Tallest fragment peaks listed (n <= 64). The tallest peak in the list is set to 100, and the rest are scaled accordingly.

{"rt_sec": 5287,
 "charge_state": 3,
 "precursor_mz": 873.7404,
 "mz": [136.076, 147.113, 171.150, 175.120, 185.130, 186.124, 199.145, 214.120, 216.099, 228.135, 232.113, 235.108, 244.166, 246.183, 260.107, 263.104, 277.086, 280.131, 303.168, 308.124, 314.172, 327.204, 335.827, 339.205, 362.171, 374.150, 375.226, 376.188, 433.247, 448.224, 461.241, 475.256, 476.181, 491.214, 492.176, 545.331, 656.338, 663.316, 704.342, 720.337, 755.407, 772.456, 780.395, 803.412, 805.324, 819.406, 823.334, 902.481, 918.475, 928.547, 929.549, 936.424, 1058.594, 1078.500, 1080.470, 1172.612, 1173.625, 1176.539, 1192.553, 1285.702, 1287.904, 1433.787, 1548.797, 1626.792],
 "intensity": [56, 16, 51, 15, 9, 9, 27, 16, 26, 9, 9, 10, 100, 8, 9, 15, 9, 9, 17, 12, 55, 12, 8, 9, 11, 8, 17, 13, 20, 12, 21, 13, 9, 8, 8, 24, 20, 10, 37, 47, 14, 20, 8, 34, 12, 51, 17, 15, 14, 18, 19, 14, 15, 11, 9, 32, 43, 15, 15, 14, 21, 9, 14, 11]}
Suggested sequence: SQM[Oxidation]ESMLISGYALNC[Carbamidomethyl]VVGSQGM[Oxidation]PK (confidence 0.50) / SQMESM[Oxidation]LISGYALNC[Carbamidomethyl]VVGSQGM[Oxidation]PK (confidence 0.45)
Protein match: T-complex protein 1 subunit alpha (TCP1, P17987)
Protein's organism: Homo sapiens
Measured neutral mass: 2618.199 Da
Labelled peaks, taking the likeliest candidate: y2 at 244.166; imm. Y at 136.076; y8 at 819.406; y7 at 720.337; b2 at 216.099; y7-CH4SO at 656.338; b7 at 823.334; y1 at 147.113; y11 at 1192.553; y9 at 918.475; b8 at 936.424; y8-CH4SO at 755.407; b7-H2O at 805.324; internal SGY at 308.124; y4 at 448.224; y3-CH4SO at 327.204; y10 at 1078.500; y6 at 663.316; b10 at 1080.470; y5-NH3²⁺ at 280.131; internal NC[Carbamidomethyl]V at 374.150; b4 at 492.176

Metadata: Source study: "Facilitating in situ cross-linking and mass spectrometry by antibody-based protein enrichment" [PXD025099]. Sample: Homo sapiens. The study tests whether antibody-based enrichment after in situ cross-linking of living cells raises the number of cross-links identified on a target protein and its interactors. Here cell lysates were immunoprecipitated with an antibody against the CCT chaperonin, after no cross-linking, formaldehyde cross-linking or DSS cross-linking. Protein cleavage by trypsin. The mass spectrometer used was Q Exactive HF, with HCD as the fragmentation method.